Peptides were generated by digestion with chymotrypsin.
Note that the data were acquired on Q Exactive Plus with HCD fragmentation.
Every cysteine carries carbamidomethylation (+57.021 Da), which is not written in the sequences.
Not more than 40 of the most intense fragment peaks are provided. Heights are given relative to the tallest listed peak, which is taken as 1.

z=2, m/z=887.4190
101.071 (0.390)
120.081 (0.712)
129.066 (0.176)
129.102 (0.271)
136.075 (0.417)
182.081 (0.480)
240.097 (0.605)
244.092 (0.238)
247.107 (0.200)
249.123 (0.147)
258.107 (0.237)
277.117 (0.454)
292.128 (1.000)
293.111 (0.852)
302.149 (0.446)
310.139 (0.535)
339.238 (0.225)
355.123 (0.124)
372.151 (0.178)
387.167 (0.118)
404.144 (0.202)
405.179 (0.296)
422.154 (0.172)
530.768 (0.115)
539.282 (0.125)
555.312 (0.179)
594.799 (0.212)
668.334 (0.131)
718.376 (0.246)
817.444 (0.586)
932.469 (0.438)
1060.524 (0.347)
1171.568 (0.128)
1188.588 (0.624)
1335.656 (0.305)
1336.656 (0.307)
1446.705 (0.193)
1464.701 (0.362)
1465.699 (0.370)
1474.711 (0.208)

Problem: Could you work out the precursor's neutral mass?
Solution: The m/z less the proton mass (1.00728), all multiplied by 2, is 1772.823 Da.

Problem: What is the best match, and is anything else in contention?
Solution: KPITDYVDQQFEQY
How sure: near certain

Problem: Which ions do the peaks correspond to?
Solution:
101.071  imm(Q)
120.081  imm(F)
136.075  imm(Y)
182.081  y1
240.097  internal EQ-H2O
244.092  internal DQ
249.123  internal FE-CO
258.107  internal EQ
277.117  internal FE
292.128  y2-H2O
293.111  y2-NH3
310.139  y2
339.238  b3
372.151  internal DQQ
387.167  internal QFE-H2O
405.179  internal QFE
422.154  y3-NH3
530.768  b9²⁺
555.312  b5
594.799  b10²⁺
668.334  b11²⁺
718.376  b6
817.444  b7
932.469  b8
1060.524  b9
1171.568  b10-NH3
1188.588  b10
1335.656  b11
1336.656  b11 M+1
1464.701  b12
1465.699  b12 M+1

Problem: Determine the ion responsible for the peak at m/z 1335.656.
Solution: The signal at m/z 1335.656 corresponds to b11, namely the first 11 residues (KPITDYVDQQF), charge 1+.

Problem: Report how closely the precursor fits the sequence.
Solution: The error is -1.3 ppm, given a calculated m/z of 887.4201.

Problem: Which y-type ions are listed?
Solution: y1 and y2.

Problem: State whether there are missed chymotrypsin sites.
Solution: Yes: after Y6 and F11 (2 in all).